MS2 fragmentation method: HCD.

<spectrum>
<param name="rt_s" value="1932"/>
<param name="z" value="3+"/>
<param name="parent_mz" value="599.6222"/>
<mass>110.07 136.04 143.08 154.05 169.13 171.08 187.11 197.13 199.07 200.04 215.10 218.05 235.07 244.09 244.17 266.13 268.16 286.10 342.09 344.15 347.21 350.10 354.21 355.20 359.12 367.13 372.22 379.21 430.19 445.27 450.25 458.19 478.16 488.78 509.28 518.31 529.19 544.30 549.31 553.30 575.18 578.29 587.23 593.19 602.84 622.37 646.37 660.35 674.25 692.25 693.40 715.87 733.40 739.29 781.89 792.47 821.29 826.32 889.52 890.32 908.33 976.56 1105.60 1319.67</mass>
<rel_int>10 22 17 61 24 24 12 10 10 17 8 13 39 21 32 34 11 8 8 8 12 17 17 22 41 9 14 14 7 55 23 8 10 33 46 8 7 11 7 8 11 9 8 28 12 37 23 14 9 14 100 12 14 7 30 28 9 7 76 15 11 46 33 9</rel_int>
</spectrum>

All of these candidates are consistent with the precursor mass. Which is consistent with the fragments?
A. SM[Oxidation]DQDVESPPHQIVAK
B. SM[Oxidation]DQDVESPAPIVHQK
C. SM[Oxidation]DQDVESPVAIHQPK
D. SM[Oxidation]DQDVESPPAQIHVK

Answer: C
Ion types: b and y; matched: 18 for A, 18 for B, 23 for C and 18 for D.

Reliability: 0.99
Interpreted peaks: 693.40 [y6]; 889.52 [y8]; 445.27 [y8^2]; 509.28 [y4]; 976.56 [y9]; 359.12 [internal DQD]; 235.07 [b2]; 622.37 [y5]; 266.13 [internal HQ]; 488.78 [y9^2]; 1105.60 [y10]; 244.17 [y2]; 781.89 [y14^2]; 593.19 [b5]; 792.47 [y7]; 169.13 [internal PV-CO]; 171.08 [b2-CH4SO]; 450.25 [internal AIHQ]; 646.37 [internal PVAIHQ]; 355.20 [y3-NH3]; 244.09 [internal DQ]; 350.10 [b3]; 354.21 [y3-H2O]; 890.32 [b8-H2O]; 692.25 [b6]; 372.22 [y3]; 660.35 [y12^2]; 379.21 [internal IHQ]; 715.87 [y13-NH3^2]; 602.84 [y11^2]; 187.11 [internal DV-CO]; 347.21 [y6^2]; 544.30 [y10-H2O^2]; 575.18 [b5-H2O]; 268.16 [internal PVA]; 908.33 [b8]; 197.13 [internal PV]; 478.16 [b4]; 110.07 [H immonium]; 821.29 [b7]; 578.29 [precursor-CH4SO^3]; 344.15 [internal DVE]; 286.10 [b3-CH4SO]; 458.19 [internal DQDV]; 553.30 [y10^2]; 518.31 [internal PVAIH]; 215.10 [internal DV]; 529.19 [b5-CH4SO]